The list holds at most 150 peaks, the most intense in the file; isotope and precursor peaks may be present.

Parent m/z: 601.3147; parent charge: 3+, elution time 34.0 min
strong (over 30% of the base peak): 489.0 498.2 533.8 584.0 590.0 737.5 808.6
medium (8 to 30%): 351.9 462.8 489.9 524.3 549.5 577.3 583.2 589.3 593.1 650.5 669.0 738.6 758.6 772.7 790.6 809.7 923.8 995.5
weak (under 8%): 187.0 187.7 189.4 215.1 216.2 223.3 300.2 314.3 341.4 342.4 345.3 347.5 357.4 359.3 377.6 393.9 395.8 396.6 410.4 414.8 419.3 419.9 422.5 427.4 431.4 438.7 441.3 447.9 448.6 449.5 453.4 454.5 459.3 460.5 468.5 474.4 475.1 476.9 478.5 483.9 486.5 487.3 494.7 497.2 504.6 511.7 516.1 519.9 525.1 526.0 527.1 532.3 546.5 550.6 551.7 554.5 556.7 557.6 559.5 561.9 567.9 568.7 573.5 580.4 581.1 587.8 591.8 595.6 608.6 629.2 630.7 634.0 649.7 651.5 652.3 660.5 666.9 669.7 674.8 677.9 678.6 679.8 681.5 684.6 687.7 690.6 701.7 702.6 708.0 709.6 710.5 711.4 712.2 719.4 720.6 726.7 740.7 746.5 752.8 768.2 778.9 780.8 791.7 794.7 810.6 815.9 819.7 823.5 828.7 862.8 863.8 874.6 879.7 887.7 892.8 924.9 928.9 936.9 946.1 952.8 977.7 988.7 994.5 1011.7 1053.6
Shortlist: {"TLLHAASNDAASTTTSLK": "almost certain"}
Elemental formula: C75H128N22O29; Precursor error: +0.3 ppm; From protein: Jumonji, AT rich interactive domain protein 2 (Jarid2, Q9VT00); Residues whose order the peaks leave open: T1-D9, S16-K18
Fragment annotation: 347.5 (y3 +SLK); 549.5 (y5 +TT); 650.5 (y6 +T); 737.5 (y7 +S); 808.6 (y8 +A); 879.7 (y9 +A); 923.8 (b9); 577.3 (b12^2 +AAS); 669.0 (b14-H2O^2); 489.0 (b10-H2O^2 or y10-H2O^2); 498.2 (y10^2 or b10^2); 524.3 (y16-H2O^3 or b11-H2O^2); 790.6 (b8-H2O or y8-H2O); 550.6 (y5 13C); 651.5 (y6 13C); 738.6 (y7 13C); 809.7 (y8 13C)

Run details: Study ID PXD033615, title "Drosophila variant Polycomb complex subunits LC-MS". Organism of origin: Drosophila melanogaster. The sample: material: embryo nuclear extract; time: 12 to 24 h embryos; treatment: bait Jarid2; genotype: BioTAP-tagged transgenic line; method: BioTAP-XL affinity purification. Cleavage enzyme: trypsin. Ion dissociation was performed by CID. Fragments were measured at unit resolution, so match them within 0.5 m/z.